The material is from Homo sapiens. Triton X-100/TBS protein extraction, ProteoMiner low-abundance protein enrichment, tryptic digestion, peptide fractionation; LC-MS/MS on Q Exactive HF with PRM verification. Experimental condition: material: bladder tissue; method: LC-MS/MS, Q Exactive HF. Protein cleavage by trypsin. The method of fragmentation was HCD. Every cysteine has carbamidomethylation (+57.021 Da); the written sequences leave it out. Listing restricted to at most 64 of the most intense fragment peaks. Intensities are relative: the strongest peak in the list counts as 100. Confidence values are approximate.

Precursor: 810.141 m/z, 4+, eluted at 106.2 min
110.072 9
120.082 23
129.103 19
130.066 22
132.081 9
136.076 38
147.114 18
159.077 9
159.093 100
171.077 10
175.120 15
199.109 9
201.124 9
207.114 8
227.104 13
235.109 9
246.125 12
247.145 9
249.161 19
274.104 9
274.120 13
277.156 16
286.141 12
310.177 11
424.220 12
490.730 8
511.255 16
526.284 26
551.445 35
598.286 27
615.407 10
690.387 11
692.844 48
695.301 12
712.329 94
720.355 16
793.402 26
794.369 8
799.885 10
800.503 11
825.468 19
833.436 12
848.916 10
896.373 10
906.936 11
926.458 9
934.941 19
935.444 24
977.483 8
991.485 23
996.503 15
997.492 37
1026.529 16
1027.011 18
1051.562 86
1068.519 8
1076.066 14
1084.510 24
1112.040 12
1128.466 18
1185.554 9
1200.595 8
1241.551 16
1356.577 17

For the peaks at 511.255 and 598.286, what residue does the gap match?
Observed 87.031, residue mass 87.032, matched to serine (S).

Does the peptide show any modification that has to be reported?
Modifications to report: none.

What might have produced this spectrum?
SADLEHDQTMLDKLVDGLATSWVNSSNYK
Certainty: 99%
Other candidates: none found

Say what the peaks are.
110.072 = H immonium, 129.103 = y1-H2O, 136.076 = Y immonium, 147.114 = y1, 159.077 = b2, 159.093 = W immonium, 246.125 = internal SW-CO, 274.104 = b3, 274.120 = internal SW, 286.141 = internal DGL, 310.177 = y2, 424.220 = y3, 490.730 = y8-NH3^2, 511.255 = y4, 598.286 = y5, 695.301 = y6-NH3, 712.329 = y6, 794.369 = y7-NH3, 848.916 = b15^2, 896.373 = b8, 934.941 = b17^2, 935.444 = b17^2 M+1, 991.485 = b18^2, 1027.011 = b19^2, 1068.519 = b20-H2O^2, 1084.510 = y9, 1112.040 = b21-H2O^2, 1128.466 = b10, 1185.554 = y10, 1241.551 = b11, 1356.577 = b12

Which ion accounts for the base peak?
That peak, m/z 159.093, is W immonium: the immonium ion of tryptophan.